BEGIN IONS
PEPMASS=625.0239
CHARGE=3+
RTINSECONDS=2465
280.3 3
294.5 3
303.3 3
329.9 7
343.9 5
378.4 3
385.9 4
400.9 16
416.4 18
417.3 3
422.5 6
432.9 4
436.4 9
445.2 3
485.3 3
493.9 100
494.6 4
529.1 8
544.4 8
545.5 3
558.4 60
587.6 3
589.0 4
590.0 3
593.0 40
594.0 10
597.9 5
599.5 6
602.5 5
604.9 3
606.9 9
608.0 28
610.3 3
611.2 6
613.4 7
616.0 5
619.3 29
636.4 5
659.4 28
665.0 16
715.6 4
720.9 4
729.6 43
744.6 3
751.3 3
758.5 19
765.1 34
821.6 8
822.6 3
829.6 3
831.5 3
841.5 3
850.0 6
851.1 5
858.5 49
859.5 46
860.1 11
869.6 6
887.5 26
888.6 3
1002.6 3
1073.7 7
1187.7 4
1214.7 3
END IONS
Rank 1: [+229.1629]-K[+229.1629]VNADEVGGEALGR 99%
Mods: a TMT 6/10/11-plex tag on the N-terminus and a TMT 6/10/11-plex tag on K1 | Intensity explained: 61% | Order taken from the database: none
Annotated peaks: 343.9 (b(2) 2+), 400.9 (b(3) 2+), 416.4 (y(4)), 417.3 (y(4) iso1), 436.4 (b(4) 2+), 493.9 (b(5) 2+), 558.4 (b(6) 2+), 587.6 (b(1)), 602.5 (y(6)), 608.0 (b(7) 2+), 619.3 (precursor-H2O 3+), 636.4 (b(8) 2+), 659.4 (y(7)), 665.0 (b(9) 2+), 729.6 (b(10) 2+), 758.5 (y(8)), 765.1 (b(11) 2+), 821.6 (b(12) 2+), 850.0 (b(13) 2+), 887.5 (y(9)), 888.6 (y(9) iso1), 1002.6 (y(10)), 1073.7 (y(11)), 1187.7 (y(12)), 1214.7 (b(7))

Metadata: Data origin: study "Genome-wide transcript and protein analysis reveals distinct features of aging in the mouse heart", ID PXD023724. The sample derives from Mus musculus. Sample details: strain: Diversity Outbred; material: heart; mixed in run: 10 mice of ages 6, 12 and 18 months, both sexes. Peptides were produced with trypsin as the protease. The fragmentation method was CID, and the measurements were made on Orbitrap Fusion. Fragment tolerance: 0.5 m/z.